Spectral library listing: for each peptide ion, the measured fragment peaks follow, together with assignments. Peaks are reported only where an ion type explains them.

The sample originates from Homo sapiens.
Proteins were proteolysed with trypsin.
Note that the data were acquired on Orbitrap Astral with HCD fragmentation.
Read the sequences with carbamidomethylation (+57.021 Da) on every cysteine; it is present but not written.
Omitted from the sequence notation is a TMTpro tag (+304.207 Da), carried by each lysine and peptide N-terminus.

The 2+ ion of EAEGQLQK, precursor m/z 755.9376
305.212(48) tag ion
406.260(25) a1
434.254(57) b1
451.320(100) y1
505.297(30) b2
562.349(17) y2-NH3
579.378(73) y2
634.334(42) b3
691.358(22) b4
692.463(31) y3
819.414(33) b5
877.538(51) y5
932.504(27) b6
1032.568(14) a7
1060.551(71) b7
1077.625(39) y7
Probability: 99%

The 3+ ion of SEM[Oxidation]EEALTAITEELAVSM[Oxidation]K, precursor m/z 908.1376
360.139(22) internal TEE
451.320(80) y1
521.287(15) b2
534.359(49) y2-CH4SO
598.357(35) y2
621.387(100) y3-CH4SO
668.323(27) b3
685.387(92) y3
720.458(42) y4-CH4SO
784.451(34) y4
791.492(33) y5-CH4SO
797.365(27) b4
855.491(24) y5
926.408(39) b5
933.449(15) b6-CH4SO
997.443(88) b6
1110.531(53) b7
1211.574(21) b8
1264.600(25) b9-H2O
1282.613(15) b9
Probability: 99%

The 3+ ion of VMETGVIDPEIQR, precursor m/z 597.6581
175.119(9) y1
199.107(3) internal PE-CO
201.123(3) internal ID-CO
213.086(4) internal DP
227.102(7) internal PE
229.117(3) internal ID
242.150(3) internal IQ
286.151(4) y2-NH3
303.176(3) y2
305.214(3) tag ion
321.680(17) y5++
340.185(2) internal PEI
342.129(2) internal DPE
376.288(5) a1
404.283(26) b1
416.261(15) y3
468.243(2) internal PEIQ
535.323(19) b2
545.303(9) y4
625.328(5) y5-NH3
636.370(3) a3
642.356(100) y5
664.365(18) b3
747.401(2) b4-H2O
757.382(19) y6
765.411(8) b4
804.425(7) b5-H2O
822.434(46) b5
870.466(16) y7
893.508(4) a6
921.504(13) b6
1026.559(3) y9
Probability: 99%

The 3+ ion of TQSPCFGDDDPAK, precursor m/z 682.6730
120.081(43) immonium F
167.081(7) internal SP-H2O
185.091(7) internal SP
230.095(15) internal PC-CO
258.091(13) internal PC
305.214(15) tag ion
310.208(64) y3++
403.109(8) internal GDDD
406.262(17) b1
451.319(78) y1
522.356(52) y2
534.322(44) b2
593.358(17) a3
603.344(37) b3-H2O
619.409(90) y3
621.350(100) b3
850.439(14) a5
861.407(7) b5-NH3
878.437(35) b5
Probability: 99%

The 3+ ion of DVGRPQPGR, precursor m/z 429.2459
112.087(11) immonium R-NH3
158.092(6) y1-NH3
175.119(20) y1
226.119(6) internal PQ
277.655(8) y5++
312.167(14) y3-NH3
313.197(6) internal VGR
329.193(23) y3
347.192(3) y6-NH3++
366.720(14) b4++
420.242(33) b1
433.751(100) y8++
479.276(11) b6++
519.310(8) b2
554.305(56) y5
556.308(14) b8++
576.331(7) b3
715.406(7) b4-NH3
750.400(14) y7-NH3
849.466(7) y8-NH3
Probability: 99%

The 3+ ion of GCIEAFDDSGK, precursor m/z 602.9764
120.080(100) immonium F
243.134(15) internal IE
263.105(15) internal FD
305.213(18) tag ion
362.238(22) b1
451.321(55) y1
508.342(81) y2
522.266(78) b2
595.376(33) y3
596.970(17) parent-H2O+++
607.354(21) a3
635.349(62) b3
710.395(22) y4
764.396(83) b4
807.433(15) y5-H2O
825.430(39) y5
835.428(51) b5
Probability: 99%